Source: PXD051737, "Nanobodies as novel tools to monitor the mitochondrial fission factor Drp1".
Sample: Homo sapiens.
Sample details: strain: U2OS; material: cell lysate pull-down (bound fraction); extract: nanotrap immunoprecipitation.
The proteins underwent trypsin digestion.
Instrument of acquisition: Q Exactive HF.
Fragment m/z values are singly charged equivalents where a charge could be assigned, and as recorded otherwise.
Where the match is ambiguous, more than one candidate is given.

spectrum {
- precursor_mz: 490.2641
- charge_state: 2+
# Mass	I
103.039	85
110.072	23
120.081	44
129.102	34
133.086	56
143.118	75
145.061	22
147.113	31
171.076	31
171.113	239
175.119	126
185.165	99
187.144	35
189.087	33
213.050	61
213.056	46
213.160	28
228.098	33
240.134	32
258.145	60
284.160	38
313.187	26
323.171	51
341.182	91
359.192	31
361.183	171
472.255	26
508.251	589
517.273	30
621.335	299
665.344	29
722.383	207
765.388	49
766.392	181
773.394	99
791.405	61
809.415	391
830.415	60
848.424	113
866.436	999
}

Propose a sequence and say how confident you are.
* IGSTIFGER (99%)

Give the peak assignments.
866.436 y8
508.251 y4
809.415 y7
621.335 y5
171.113 b2
722.383 y6
361.183 y3
175.119 y1
848.424 y8-H2O
341.182 b4-H2O
143.118 a2
791.405 y7-H2O
258.145 b3
120.081 imm(F)
189.087 ST internal
240.134 b3-H2O
171.076 ST-H2O internal
359.192 b4
145.061 GS internal

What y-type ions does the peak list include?
y1, y3, y4, y5, y6, y7 and y8.

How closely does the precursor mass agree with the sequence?
The error is +0.2 ppm, given a calculated m/z of 490.2640.

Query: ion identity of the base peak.
Ion y8 is the peak at m/z 866.436: the last 8 residues (GSTIFGER), charge 1+.